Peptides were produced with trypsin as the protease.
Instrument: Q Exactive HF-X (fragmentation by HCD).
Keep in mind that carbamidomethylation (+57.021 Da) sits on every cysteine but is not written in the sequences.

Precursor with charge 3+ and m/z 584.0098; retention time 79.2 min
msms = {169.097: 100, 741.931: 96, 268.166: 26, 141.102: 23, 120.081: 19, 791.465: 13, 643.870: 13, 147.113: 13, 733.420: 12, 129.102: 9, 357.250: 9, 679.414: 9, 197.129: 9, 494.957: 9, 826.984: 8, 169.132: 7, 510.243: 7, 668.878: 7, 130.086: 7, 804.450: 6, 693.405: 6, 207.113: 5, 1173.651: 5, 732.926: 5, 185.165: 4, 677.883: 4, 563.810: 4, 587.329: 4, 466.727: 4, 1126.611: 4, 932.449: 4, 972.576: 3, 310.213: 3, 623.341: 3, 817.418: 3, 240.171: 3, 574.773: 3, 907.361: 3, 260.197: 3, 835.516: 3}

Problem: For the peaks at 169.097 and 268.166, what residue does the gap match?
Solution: The peaks are 99.069 apart, matching valine (V) with residue mass 99.068.

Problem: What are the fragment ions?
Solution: y1 (147.113); y2 (260.197); y3 (357.250); y6 (679.414); y7 (835.516); y8 (972.576); y10 (1173.651); y10 2+ (587.329); y11 2+ (643.870); y12 2+ (693.405); y13 2+ (741.931); y13 3+ (494.957); y14 2+ (791.465); y15 2+ (826.984); b2 (169.097); b3 (268.166); y1-H2O (129.102); y1-NH3 (130.086); y13-H2O 2+ (732.926); y13-NH3 2+ (733.420); a2 (141.102); a3 (240.171); VP-CO internal (169.132); VP internal (197.129); PVL internal (310.213)

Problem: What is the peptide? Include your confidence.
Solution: PAVPVLSNHRPPQPLK
Posterior probability: 0.99